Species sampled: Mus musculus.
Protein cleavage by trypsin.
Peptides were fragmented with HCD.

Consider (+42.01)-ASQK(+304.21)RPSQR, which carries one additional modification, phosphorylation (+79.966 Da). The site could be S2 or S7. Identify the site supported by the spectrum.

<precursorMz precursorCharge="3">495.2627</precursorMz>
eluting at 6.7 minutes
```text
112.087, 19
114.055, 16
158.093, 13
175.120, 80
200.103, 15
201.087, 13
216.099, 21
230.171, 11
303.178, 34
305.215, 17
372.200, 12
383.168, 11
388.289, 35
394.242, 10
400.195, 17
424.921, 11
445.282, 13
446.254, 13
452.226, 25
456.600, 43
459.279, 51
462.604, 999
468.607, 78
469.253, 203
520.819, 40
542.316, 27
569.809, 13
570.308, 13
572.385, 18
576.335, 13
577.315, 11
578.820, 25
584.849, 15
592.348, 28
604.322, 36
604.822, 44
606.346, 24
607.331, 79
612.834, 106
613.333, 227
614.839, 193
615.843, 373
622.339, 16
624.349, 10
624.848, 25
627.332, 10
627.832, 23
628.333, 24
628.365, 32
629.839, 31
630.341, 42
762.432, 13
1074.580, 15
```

b2 at 201.087 and b5^2+ at 459.279 can be explained by S7 but not by S2. The modification lies on S7, hence (+42.01)-ASQK(+304.21)RPS(+79.97)QR.

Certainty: 99%
Interpreted peaks: 175.12 [y1] | 303.18 [y2] | 114.06 [b1] | 201.09 [b2] | 459.28 [b5^2+] | 158.09 [y1-17] | 372.20 [y3-98] | 469.25 [y4-98] | 569.81 [y6-17^2+] | 542.32 [b7-98^2+] | 606.35 [b8-98^2+] | 462.60 [precursor-98^3+] | 216.10 [internal-SQ] | 112.09 [R-17 immonium] | 305.22 [tag ion] | 570.31 [y6-17^2+ M+1]